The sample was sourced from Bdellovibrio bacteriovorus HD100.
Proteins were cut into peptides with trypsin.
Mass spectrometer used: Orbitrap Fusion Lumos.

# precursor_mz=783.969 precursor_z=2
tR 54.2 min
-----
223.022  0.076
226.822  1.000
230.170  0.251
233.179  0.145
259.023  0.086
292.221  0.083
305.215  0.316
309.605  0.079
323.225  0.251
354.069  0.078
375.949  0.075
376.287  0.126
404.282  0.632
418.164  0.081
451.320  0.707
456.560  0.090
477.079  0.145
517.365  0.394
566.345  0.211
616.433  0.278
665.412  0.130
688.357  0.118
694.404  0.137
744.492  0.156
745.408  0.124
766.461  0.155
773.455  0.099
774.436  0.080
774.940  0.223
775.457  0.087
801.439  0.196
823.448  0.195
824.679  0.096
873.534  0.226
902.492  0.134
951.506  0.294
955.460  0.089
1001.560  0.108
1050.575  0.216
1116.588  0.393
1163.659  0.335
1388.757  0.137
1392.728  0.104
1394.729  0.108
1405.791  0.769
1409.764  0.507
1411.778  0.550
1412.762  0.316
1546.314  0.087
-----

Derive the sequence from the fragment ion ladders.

In neutral form, the 2+ precursor at m/z 783.969 has a mass of 1565.923 Da.

y ladder (C-terminus first), start = water + proton (19.018):
y1 451.320: +432.302 = K(+304.21)
y3 694.404: +243.084 = maybe D + Q, or E + N, or G + W; order not shown
y4 823.448: +129.044 = E
y5 951.506: +128.058 = Q
y6 1050.575: +99.069 = V
y7 1163.659: +113.084 = L/I
The whole peptide (MH+) lies 403.27 above the last y ion, matching V with the terminal +304.21

Start at 1.007 (a proton) and follow the b series from the N-terminus:
b1 404.282: +403.275 = V with the terminal +304.21
b2 517.365: +113.083 = L/I
b3 616.433: +99.068 = V
b4 744.492: +128.059 = Q
b5 873.534: +129.042 = E
Going from the last b ion to the whole peptide (MH+ minus water): 675.39 = an unresolved gap

These singly charged ions give only part of the sequence: (tmtpro)-VLVQE<gap 243.084>K(tmtpro). L stands for leucine or isoleucine, which have the same mass.

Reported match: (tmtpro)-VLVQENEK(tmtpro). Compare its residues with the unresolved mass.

243.084 = NE (calculated 243.086)
Its calculated mass is 1565.927 Da, and the precursor gives 1565.923.

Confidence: secure, 99%
Fragment annotation:
m/z 451.320: y1
m/z 694.404: y3
m/z 823.448: y4
m/z 951.506: y5
m/z 1050.575: y6
m/z 1163.659: y7
m/z 404.282: b1
m/z 517.365: b2
m/z 616.433: b3
m/z 744.492: b4
m/z 873.534: b5
m/z 376.287: a1
m/z 775.457: precursor-NH3²⁺
m/z 305.215: whole tag